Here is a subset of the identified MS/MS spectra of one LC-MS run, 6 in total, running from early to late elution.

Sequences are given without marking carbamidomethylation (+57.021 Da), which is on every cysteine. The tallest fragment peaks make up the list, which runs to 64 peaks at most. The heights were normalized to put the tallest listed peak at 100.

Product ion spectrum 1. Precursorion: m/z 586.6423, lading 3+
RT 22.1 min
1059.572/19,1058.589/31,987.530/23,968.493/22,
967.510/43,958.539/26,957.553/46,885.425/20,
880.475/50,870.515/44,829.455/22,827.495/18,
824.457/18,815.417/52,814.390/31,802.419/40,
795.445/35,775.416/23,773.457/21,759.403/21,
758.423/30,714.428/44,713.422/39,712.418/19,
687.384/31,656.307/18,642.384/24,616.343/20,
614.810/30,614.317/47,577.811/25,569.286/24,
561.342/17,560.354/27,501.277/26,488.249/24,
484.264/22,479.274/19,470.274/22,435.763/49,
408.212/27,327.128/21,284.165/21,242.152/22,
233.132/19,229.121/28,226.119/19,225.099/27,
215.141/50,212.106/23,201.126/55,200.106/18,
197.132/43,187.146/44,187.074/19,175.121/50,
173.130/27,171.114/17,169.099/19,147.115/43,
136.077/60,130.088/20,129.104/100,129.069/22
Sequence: GALTSTPYSPTQHLER
P(correct): 0.85
Calculated monoisotopic mass: 1756.8744 Da
Fragment annotation:
1059.572/19 [n/a],1058.589/31 [n/a],987.530/23 [n/a],968.493/22 [n/a],
967.510/43 [y8],958.539/26 [n/a],957.553/46 [n/a],885.425/20 [n/a],
880.475/50 [y7],870.515/44 [n/a],829.455/22 [n/a],827.495/18 [n/a],
824.457/18 [n/a],815.417/52 [y14++],814.390/31 [n/a],802.419/40 [n/a],
795.445/35 [n/a],775.416/23 [n/a],773.457/21 [n/a],759.403/21 [n/a],
758.423/30 [n/a],714.428/44 [n/a],713.422/39 [n/a],712.418/19 [n/a],
687.384/31 [n/a],656.307/18 [n/a],642.384/24 [n/a],616.343/20 [n/a],
614.810/30 [n/a],614.317/47 [y10++],577.811/25 [n/a],569.286/24 [n/a],
561.342/17 [n/a],560.354/27 [n/a],501.277/26 [n/a],488.249/24 [n/a],
484.264/22 [n/a],479.274/19 [n/a],470.274/22 [n/a],435.763/49 [n/a],
408.212/27 [n/a],327.128/21 [n/a],284.165/21 [n/a],242.152/22 [b3],
233.132/19 [n/a],229.121/28 [n/a],226.119/19 [n/a],225.099/27 [n/a],
215.141/50 [n/a],212.106/23 [n/a],201.126/55 [n/a],200.106/18 [n/a],
197.132/43 [n/a],187.146/44 [n/a],187.074/19 [n/a],175.121/50 [y1],
173.130/27 [n/a],171.114/17 [n/a],169.099/19 [n/a],147.115/43 [n/a],
136.077/60 [imm. Y],130.088/20 [n/a],129.104/100 [n/a],129.069/22 [b2]

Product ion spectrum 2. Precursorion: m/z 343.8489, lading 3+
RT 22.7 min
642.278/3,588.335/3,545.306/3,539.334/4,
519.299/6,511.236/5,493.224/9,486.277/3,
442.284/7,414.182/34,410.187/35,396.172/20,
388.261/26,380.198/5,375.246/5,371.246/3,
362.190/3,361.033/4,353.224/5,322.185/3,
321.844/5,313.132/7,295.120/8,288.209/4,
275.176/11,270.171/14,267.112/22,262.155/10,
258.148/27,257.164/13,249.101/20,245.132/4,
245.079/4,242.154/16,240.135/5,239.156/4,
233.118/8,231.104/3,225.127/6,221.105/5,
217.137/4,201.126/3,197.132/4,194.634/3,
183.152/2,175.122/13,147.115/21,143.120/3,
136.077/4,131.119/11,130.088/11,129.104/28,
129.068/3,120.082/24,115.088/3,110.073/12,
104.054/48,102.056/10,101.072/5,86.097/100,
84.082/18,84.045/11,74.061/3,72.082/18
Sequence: EHFPMLQK
P(correct): 0.99
Calculated monoisotopic mass: 1028.5113 Da
Fragment annotation:
642.278/3 [b5],588.335/3 [n/a],545.306/3 [n/a],539.334/4 [n/a],
519.299/6 [y4],511.236/5 [b4],493.224/9 [b4-H2O],486.277/3 [n/a],
442.284/7 [n/a],414.182/34 [b3],410.187/35 [n/a],396.172/20 [b3-H2O],
388.261/26 [y3],380.198/5 [n/a],375.246/5 [n/a],371.246/3 [n/a],
362.190/3 [n/a],361.033/4 [n/a],353.224/5 [n/a],322.185/3 [n/a],
321.844/5 [n/a],313.132/7 [n/a],295.120/8 [n/a],288.209/4 [n/a],
275.176/11 [y2],270.171/14 [n/a],267.112/22 [b2],262.155/10 [n/a],
258.148/27 [y2-NH3],257.164/13 [y2-H2O],249.101/20 [b2-H2O],245.132/4 [internal FP],
245.079/4 [n/a],242.154/16 [internal LQ],240.135/5 [n/a],239.156/4 [n/a],
233.118/8 [n/a],231.104/3 [n/a],225.127/6 [n/a],221.105/5 [n/a],
217.137/4 [internal FP-CO],201.126/3 [n/a],197.132/4 [n/a],194.634/3 [y3++],
183.152/2 [n/a],175.122/13 [n/a],147.115/21 [y1],143.120/3 [n/a],
136.077/4 [n/a],131.119/11 [n/a],130.088/11 [y1-NH3],129.104/28 [y1-H2O],
129.068/3 [n/a],120.082/24 [imm. F],115.088/3 [n/a],110.073/12 [imm. H],
104.054/48 [imm. M],102.056/10 [a1],101.072/5 [imm. Q],86.097/100 [imm. L/I],
84.082/18 [imm. K-NH3],84.045/11 [imm. E-H2O],74.061/3 [y1++],72.082/18 [n/a]

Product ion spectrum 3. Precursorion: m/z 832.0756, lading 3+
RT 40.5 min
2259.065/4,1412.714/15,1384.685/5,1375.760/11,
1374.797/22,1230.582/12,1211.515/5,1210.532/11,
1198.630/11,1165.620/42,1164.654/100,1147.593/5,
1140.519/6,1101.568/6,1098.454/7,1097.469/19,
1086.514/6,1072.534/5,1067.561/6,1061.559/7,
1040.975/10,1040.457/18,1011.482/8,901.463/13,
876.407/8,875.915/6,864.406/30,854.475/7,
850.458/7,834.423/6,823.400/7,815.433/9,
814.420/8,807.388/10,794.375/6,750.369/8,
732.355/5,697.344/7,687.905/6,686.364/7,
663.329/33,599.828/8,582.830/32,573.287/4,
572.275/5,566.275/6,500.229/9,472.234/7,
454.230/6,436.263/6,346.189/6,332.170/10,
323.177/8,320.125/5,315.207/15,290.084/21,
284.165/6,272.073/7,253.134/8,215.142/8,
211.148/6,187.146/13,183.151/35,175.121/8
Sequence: TLSISNQYGDDEVTHTLQTESR
P(correct): 0.85
Calculated monoisotopic mass: 2493.1619 Da
Fragment annotation:
2259.065/4 [n/a],1412.714/15 [n/a],1384.685/5 [n/a],1375.760/11 [n/a],
1374.797/22 [n/a],1230.582/12 [n/a],1211.515/5 [n/a],1210.532/11 [n/a],
1198.630/11 [n/a],1165.620/42 [n/a],1164.654/100 [n/a],1147.593/5 [n/a],
1140.519/6 [y20++],1101.568/6 [n/a],1098.454/7 [n/a],1097.469/19 [n/a],
1086.514/6 [n/a],1072.534/5 [y9],1067.561/6 [n/a],1061.559/7 [n/a],
1040.975/10 [n/a],1040.457/18 [y18++],1011.482/8 [n/a],901.463/13 [n/a],
876.407/8 [n/a],875.915/6 [y15++],864.406/30 [n/a],854.475/7 [n/a],
850.458/7 [n/a],834.423/6 [y7],823.400/7 [n/a],815.433/9 [n/a],
814.420/8 [n/a],807.388/10 [n/a],794.375/6 [y14++],750.369/8 [n/a],
732.355/5 [n/a],697.344/7 [n/a],687.905/6 [n/a],686.364/7 [n/a],
663.329/33 [n/a],599.828/8 [n/a],582.830/32 [n/a],573.287/4 [n/a],
572.275/5 [n/a],566.275/6 [n/a],500.229/9 [n/a],472.234/7 [n/a],
454.230/6 [n/a],436.263/6 [n/a],346.189/6 [n/a],332.170/10 [n/a],
323.177/8 [n/a],320.125/5 [n/a],315.207/15 [n/a],290.084/21 [n/a],
284.165/6 [b3-H2O],272.073/7 [n/a],253.134/8 [n/a],215.142/8 [b2],
211.148/6 [n/a],187.146/13 [a2],183.151/35 [n/a],175.121/8 [y1]

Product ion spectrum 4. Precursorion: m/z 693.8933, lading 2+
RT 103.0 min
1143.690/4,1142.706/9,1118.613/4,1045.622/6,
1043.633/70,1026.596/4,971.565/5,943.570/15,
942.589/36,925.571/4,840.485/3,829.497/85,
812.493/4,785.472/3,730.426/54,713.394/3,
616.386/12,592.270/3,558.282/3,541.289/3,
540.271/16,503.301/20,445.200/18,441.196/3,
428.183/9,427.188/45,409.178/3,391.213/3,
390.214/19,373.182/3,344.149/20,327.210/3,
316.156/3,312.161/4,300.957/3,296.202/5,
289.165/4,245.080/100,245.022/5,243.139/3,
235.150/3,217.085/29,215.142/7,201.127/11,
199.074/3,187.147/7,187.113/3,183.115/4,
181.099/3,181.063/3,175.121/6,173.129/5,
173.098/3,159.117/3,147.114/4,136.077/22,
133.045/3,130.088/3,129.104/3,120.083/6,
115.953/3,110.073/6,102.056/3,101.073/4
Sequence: DEVTIVNILTNR
P(correct): 0.99
Calculated monoisotopic mass: 1385.7514 Da
Fragment annotation:
1143.690/4 [n/a],1142.706/9 [y10],1118.613/4 [n/a],1045.622/6 [n/a],
1043.633/70 [y9],1026.596/4 [y9-NH3],971.565/5 [n/a],943.570/15 [n/a],
942.589/36 [y8],925.571/4 [y8-NH3],840.485/3 [n/a],829.497/85 [y7],
812.493/4 [n/a],785.472/3 [n/a],730.426/54 [y6],713.394/3 [y6-NH3],
616.386/12 [y5],592.270/3 [n/a],558.282/3 [b5],541.289/3 [n/a],
540.271/16 [b5-H2O],503.301/20 [y4],445.200/18 [b4],441.196/3 [n/a],
428.183/9 [n/a],427.188/45 [b4-H2O],409.178/3 [n/a],391.213/3 [n/a],
390.214/19 [y3],373.182/3 [y3-NH3],344.149/20 [b3],327.210/3 [n/a],
316.156/3 [a3],312.161/4 [n/a],300.957/3 [n/a],296.202/5 [n/a],
289.165/4 [y2],245.080/100 [b2],245.022/5 [n/a],243.139/3 [n/a],
235.150/3 [n/a],217.085/29 [a2],215.142/7 [internal TI],201.127/11 [internal VT],
199.074/3 [n/a],187.147/7 [internal TI-CO],187.113/3 [n/a],183.115/4 [internal VT-H2O],
181.099/3 [n/a],181.063/3 [n/a],175.121/6 [y1],173.129/5 [internal VT-CO],
173.098/3 [n/a],159.117/3 [n/a],147.114/4 [n/a],136.077/22 [n/a],
133.045/3 [n/a],130.088/3 [n/a],129.104/3 [n/a],120.083/6 [n/a],
115.953/3 [n/a],110.073/6 [n/a],102.056/3 [imm. E],101.073/4 [n/a]

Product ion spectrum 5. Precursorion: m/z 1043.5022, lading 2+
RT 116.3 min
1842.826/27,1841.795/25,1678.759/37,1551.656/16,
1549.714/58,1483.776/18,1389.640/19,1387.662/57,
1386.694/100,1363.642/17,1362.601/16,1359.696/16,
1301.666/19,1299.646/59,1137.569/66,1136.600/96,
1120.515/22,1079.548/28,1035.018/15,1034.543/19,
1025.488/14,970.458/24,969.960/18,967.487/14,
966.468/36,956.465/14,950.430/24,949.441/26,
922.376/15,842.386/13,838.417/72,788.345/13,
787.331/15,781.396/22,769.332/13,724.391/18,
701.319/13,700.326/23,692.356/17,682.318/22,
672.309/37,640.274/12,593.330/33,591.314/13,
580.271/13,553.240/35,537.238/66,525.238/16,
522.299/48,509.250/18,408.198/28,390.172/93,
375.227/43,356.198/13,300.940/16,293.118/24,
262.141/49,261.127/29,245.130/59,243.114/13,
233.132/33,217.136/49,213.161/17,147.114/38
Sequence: FPYEYSYGLQGGMAFLDK
P(correct): 0.99
Calculated monoisotopic mass: 2084.9554 Da
Fragment annotation:
1842.826/27 [n/a],1841.795/25 [n/a],1678.759/37 [y15],1551.656/16 [n/a],
1549.714/58 [y14],1483.776/18 [n/a],1389.640/19 [n/a],1387.662/57 [n/a],
1386.694/100 [y13],1363.642/17 [n/a],1362.601/16 [b12],1359.696/16 [n/a],
1301.666/19 [n/a],1299.646/59 [y12],1137.569/66 [n/a],1136.600/96 [y11],
1120.515/22 [b9],1079.548/28 [y10],1035.018/15 [n/a],1034.543/19 [n/a],
1025.488/14 [n/a],970.458/24 [y17++ iso1],969.960/18 [y17++],967.487/14 [n/a],
966.468/36 [y9],956.465/14 [n/a],950.430/24 [n/a],949.441/26 [y9-NH3],
922.376/15 [n/a],842.386/13 [n/a],838.417/72 [y8],788.345/13 [n/a],
787.331/15 [b6],781.396/22 [y7],769.332/13 [b6-H2O],724.391/18 [n/a],
701.319/13 [n/a],700.326/23 [n/a],692.356/17 [n/a],682.318/22 [n/a],
672.309/37 [n/a],640.274/12 [n/a],593.330/33 [y5],591.314/13 [n/a],
580.271/13 [n/a],553.240/35 [n/a],537.238/66 [b4],525.238/16 [n/a],
522.299/48 [y4],509.250/18 [n/a],408.198/28 [b3],390.172/93 [n/a],
375.227/43 [y3],356.198/13 [n/a],300.940/16 [n/a],293.118/24 [internal YE],
262.141/49 [y2],261.127/29 [internal PY],245.130/59 [b2],243.114/13 [n/a],
233.132/33 [internal PY-CO],217.136/49 [a2],213.161/17 [n/a],147.114/38 [y1]

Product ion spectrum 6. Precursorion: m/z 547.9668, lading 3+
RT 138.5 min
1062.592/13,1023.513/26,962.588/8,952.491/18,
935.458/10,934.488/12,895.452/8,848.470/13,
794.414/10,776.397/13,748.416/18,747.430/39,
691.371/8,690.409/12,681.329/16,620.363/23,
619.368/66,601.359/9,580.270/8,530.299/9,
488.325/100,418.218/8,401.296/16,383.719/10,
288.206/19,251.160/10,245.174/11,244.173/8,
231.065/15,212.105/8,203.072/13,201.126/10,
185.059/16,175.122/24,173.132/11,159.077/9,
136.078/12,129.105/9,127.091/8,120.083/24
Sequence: DDVLHTLTGAMSLLR
P(correct): 0.99
Calculated monoisotopic mass: 1640.8556 Da
Fragment annotation:
1062.592/13 [y10],1023.513/26 [b10],962.588/8 [n/a],952.491/18 [b9],
935.458/10 [n/a],934.488/12 [b9-H2O],895.452/8 [b8],848.470/13 [y8],
794.414/10 [b7],776.397/13 [b7-H2O],748.416/18 [n/a],747.430/39 [y7],
691.371/8 [n/a],690.409/12 [y6],681.329/16 [b6],620.363/23 [n/a],
619.368/66 [y5],601.359/9 [y5-H2O],580.270/8 [b5],530.299/9 [n/a],
488.325/100 [y4],418.218/8 [n/a],401.296/16 [y3],383.719/10 [n/a],
288.206/19 [y2],251.160/10 [n/a],245.174/11 [n/a],244.173/8 [n/a],
231.065/15 [b2],212.105/8 [n/a],203.072/13 [a2],201.126/10 [internal SL],
185.059/16 [n/a],175.122/24 [y1],173.132/11 [internal SL-CO],159.077/9 [internal TG],
136.078/12 [n/a],129.105/9 [n/a],127.091/8 [n/a],120.083/24 [n/a]

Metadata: The origin of the sample is Homo sapiens. Human proximal tubular HK-2 cells were exposed to sodium oxalate (with sodium selenite also studied) to investigate oxalate-induced injury and ferroptosis by label-free proteomics. These runs hold untreated HK-2 cells and sodium oxalate-treated cells, three replicates each. Conditions of this sample: strain: HK-2; material: cells; treatment: sodium oxalate. The proteins underwent trypsin digestion. The instrument in this experiment was Q Exactive; ions were fragmented by HCD.